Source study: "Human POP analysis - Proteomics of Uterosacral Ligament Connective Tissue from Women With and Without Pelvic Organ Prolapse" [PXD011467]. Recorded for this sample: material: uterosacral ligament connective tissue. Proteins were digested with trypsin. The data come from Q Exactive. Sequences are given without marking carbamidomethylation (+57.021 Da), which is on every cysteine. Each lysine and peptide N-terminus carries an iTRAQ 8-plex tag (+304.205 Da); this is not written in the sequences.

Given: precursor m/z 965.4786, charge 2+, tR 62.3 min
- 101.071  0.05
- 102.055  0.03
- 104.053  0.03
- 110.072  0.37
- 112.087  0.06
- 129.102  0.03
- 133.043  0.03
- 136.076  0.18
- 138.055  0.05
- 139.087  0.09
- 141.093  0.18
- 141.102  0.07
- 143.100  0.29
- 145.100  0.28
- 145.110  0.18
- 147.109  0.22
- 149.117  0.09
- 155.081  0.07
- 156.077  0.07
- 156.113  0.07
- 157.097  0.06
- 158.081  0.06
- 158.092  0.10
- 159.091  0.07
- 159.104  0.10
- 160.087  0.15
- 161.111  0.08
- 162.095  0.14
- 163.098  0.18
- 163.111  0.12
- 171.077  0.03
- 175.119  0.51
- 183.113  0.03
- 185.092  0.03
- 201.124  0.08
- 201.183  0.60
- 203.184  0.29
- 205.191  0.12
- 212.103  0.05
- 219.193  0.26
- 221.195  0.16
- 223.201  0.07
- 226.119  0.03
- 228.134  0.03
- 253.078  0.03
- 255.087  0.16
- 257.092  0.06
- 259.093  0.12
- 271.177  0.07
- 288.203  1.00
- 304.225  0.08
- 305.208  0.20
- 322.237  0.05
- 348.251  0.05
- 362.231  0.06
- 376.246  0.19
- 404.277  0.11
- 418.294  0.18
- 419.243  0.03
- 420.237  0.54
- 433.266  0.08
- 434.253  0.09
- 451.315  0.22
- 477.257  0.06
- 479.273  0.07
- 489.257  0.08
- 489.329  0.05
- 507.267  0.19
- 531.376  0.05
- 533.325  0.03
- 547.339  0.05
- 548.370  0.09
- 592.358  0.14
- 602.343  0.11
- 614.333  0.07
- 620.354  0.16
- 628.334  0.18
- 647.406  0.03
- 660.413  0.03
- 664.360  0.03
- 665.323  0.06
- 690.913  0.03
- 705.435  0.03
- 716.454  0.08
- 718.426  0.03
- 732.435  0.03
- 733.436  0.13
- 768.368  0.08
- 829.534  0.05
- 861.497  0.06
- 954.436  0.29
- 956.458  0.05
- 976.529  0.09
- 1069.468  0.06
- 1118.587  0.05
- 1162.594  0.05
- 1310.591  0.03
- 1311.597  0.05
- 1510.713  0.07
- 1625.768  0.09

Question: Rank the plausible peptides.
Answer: DSLLQDGEFSMDLR (99%)

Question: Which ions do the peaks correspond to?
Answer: 175.119 is y1+ | 288.203 is y2+ | 768.368 is y6+ | 954.436 is y8+ | 1069.468 is y9+ | 1310.591 is y11+ | 1510.713 is y13+ | 420.237 is b1+ | 507.267 is b2+ | 620.354 is b3+ | 733.436 is b4+ | 861.497 is b5+ | 976.529 is b6+ | 1162.594 is b8+ | 158.092 is y1-NH3+ | 271.177 is y2-NH3+ | 489.257 is b2-H2O+ | 602.343 is b3-H2O+ | 479.273 is a2+ | 592.358 is a3+ | 956.458 is precursor-H2O++ | 101.071 is immonium Q | 102.055 is immonium E | 104.053 is immonium M | 112.087 is immonium R-NH3